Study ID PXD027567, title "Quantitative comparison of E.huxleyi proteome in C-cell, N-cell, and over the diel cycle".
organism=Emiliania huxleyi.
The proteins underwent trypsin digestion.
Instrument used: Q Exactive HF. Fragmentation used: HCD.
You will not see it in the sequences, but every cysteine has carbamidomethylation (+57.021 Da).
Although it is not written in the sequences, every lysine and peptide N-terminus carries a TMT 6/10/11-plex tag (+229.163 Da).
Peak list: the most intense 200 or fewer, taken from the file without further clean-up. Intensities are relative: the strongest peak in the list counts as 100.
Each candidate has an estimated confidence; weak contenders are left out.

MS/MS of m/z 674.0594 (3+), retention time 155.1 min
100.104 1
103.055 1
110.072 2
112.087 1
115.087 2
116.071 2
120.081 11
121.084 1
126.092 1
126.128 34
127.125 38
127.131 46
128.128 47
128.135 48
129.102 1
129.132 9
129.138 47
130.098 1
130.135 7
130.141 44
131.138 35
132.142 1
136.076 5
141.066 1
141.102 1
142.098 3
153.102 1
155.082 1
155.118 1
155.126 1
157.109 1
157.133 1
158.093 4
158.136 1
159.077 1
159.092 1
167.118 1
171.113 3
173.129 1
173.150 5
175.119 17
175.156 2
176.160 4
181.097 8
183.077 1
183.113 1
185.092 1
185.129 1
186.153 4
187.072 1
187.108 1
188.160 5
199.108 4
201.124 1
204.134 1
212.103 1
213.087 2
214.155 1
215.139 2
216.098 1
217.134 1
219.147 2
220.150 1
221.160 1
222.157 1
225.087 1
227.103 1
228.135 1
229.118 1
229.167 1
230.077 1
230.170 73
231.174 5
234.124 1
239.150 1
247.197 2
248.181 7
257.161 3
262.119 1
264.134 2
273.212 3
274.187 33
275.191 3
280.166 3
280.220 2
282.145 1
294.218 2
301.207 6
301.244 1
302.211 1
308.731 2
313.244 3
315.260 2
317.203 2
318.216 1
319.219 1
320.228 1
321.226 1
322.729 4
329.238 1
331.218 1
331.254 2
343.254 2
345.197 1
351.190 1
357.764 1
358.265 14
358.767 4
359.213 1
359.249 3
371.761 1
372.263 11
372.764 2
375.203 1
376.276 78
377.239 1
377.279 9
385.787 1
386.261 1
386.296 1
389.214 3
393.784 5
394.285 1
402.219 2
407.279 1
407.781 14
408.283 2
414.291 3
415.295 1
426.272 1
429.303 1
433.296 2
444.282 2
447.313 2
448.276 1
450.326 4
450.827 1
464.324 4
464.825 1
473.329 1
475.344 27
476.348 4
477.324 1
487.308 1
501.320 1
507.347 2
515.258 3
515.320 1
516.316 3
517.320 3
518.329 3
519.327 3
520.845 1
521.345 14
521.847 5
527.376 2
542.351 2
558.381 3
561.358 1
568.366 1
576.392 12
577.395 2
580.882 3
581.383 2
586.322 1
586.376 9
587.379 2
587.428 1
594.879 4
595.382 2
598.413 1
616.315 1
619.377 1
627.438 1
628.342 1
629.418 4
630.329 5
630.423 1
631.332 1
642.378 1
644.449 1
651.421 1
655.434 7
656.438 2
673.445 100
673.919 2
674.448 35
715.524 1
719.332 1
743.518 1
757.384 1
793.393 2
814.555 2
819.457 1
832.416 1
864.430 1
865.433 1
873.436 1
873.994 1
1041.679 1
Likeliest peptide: KGVAINFLTNDDVR (high)
Modifications: only the fixed ones
Calculated mass: 2019.1519 Da
Error: +2.2 ppm
Cleavages seen: 11 of 13
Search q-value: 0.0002
From protein: RNA helicase (EMIHUDRAFT_413872, R1C896)
Peaks accounted for: imm(R-NH3) (112.087), imm(F) (120.081), imm(F) iso1 (121.084), tag reporter (126.128), tag reporter (127.125), tag reporter (127.131), tag reporter (128.128), tag reporter (128.135), tag reporter (129.132), tag reporter (129.138), tag reporter (130.135), tag reporter (130.141), tag reporter (131.138), tag reporter iso1 (132.142), y1-H2O (157.109), y1-NH3 (158.093), y1 (175.119), int GVA (228.135), cleaved tag (230.170), cleaved tag iso1 (231.174), y2-NH3 (257.161), y2 (274.187), y2 iso1 (275.191), b1 2+ (294.218), b2 2+ (322.729), b3 2+ (372.263), b3 2+ iso1 (372.764), int INF (375.203), y3 (389.214), b4 2+ (407.781), b4 2+ iso1 (408.283), b5 2+ (464.324), b5 2+ iso1 (464.825), b6 2+ (521.345), b6 2+ iso1 (521.847), b1 (587.428), b7 2+ (594.879), b7 2+ iso1 (595.382), b2 (644.449), b8 2+ (651.421), a3 (715.524), y6 (719.332), b3 (743.518), b4 (814.555), y7 (832.416), b12 2+ (873.994), b6 (1041.679)